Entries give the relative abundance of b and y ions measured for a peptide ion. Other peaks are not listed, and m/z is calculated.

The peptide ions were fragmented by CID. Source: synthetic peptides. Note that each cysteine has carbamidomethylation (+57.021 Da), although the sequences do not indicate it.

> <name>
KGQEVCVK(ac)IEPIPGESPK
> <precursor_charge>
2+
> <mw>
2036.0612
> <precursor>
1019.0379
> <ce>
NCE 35
314.182 10 b3
331.198 50 y3
443.225 30 b4
460.240 20 y4
517.262 30 y5
533.793 10 y10^2
542.293 90 b5
614.314 979 y6
668.380 10 y12^2
702.324 80 b6
712.384 20 b12^2
727.398 40 y7
797.929 20 y14^2
801.392 210 b7
824.451 579 y8
897.459 40 b16^2
926.480 40 y16^2
945.985 30 b17^2
953.494 340 y9
971.498 220 b8
1066.578 280 y10
1084.582 390 b9
1213.625 440 b10
1236.683 410 y11
1310.677 20 b11
1335.752 150 y12
1423.761 999 b12
1495.782 280 y13
1520.814 20 b13
1577.836 20 b14
1594.851 80 y14
1706.878 90 b15
1723.894 30 y15
1793.910 140 b16

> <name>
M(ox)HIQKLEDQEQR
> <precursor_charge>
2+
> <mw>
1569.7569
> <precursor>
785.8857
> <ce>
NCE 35
285.102 83 b2
303.178 111 y2
398.186 222 b3
402.678 28 y6^2
448.737 28 b7^2
526.244 55 b4
560.279 721 y4
570.279 83 b9^2
587.297 28 y9^2
643.839 166 y10^2
654.339 139 b5
675.306 278 y5
712.368 139 y11^2
767.423 999 b6
804.348 278 y6
896.466 111 b7
917.432 305 y7
1011.493 389 b8
1045.527 194 y8
1139.551 28 b9
1173.586 194 y9
1268.594 55 b10
1286.670 250 y10
1396.653 111 b11

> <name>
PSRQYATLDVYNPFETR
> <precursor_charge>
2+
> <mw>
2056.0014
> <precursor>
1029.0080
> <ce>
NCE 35
341.193 60 b3
405.209 20 y3
469.252 30 b4
516.759 20 b9^2
552.278 20 y4
570.770 20 y9^2
632.315 160 b5
649.330 290 y5
703.352 60 b6
704.846 30 b12^2
763.373 130 y6
804.400 30 b7
891.428 10 b15^2
917.484 120 b8
926.437 170 y7
936.966 90 y15^2
941.952 10 b16^2
980.482 70 y16^2
1025.505 30 y8
1032.511 999 b9
1131.579 90 b10
1140.532 230 y9
1253.616 120 y10
1294.643 110 b11
1354.664 150 y11
1408.686 330 b12
1425.701 140 y12
1588.764 100 y13
1652.807 30 b14
1716.823 90 y14
1781.849 230 b15
1882.897 40 b16

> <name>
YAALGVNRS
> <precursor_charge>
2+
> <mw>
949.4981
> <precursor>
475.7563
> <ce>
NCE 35
235.108 290 b2
262.151 30 y2
306.145 390 b3
358.706 60 y7^2
376.194 210 y3
394.225 10 y8^2
419.229 340 b4
423.235 380 b8^2
532.284 999 y5
575.319 120 b6
645.368 310 y6
689.362 20 b7
716.405 480 y7
787.442 40 y8
845.463 20 b8

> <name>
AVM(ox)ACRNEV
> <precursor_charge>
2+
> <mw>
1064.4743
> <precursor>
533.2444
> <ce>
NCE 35
171.113 30 b2
247.129 10 y2
318.148 130 b3
361.172 20 y3
389.185 140 b4
410.184 30 b7^2
448.192 519 y7^2
474.705 999 b8^2
497.726 20 y8^2
517.273 70 y4
549.216 30 b5
677.304 110 y5
705.317 40 b6
748.341 250 y6
819.360 50 b7
895.376 150 y7
948.403 30 b8

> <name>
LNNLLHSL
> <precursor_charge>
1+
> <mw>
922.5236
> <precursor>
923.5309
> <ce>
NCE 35
342.177 60 b3
356.193 290 y3
455.261 60 b4
469.277 100 y4
568.345 80 b5
582.361 40 y5
696.404 110 y6
705.404 999 b6
792.436 779 b7
810.447 70 y7

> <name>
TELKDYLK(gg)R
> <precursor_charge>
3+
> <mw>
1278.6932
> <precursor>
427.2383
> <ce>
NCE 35
175.119 20 y1
209.132 10 y2^2
231.098 190 b2
265.674 30 y3^2
344.182 20 b3
347.206 80 y4^2
375.687 20 b6^2
404.719 20 y5^2
417.257 290 y2
468.767 110 y6^2
525.309 999 y7^2
530.341 60 y3
553.298 20 b8^2
587.304 50 b5
589.830 120 y8^2
750.367 50 b6
808.431 30 y5

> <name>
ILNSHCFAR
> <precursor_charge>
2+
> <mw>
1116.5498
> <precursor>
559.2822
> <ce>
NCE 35
175.119 357 y1
227.175 128 b2
246.156 57 y2
341.218 100 b3
345.661 200 y5^2
363.174 29 b6^2
389.177 100 y6^2
393.224 100 y3
428.250 171 b4
436.708 57 b7^2
446.198 999 y7^2
472.226 71 b8^2
502.740 799 y8^2
553.255 400 y4
565.309 57 b5
690.314 300 y5
725.340 71 b6
777.346 285 y6
872.408 57 b7
891.389 485 y7
943.445 185 b8
1004.473 29 y8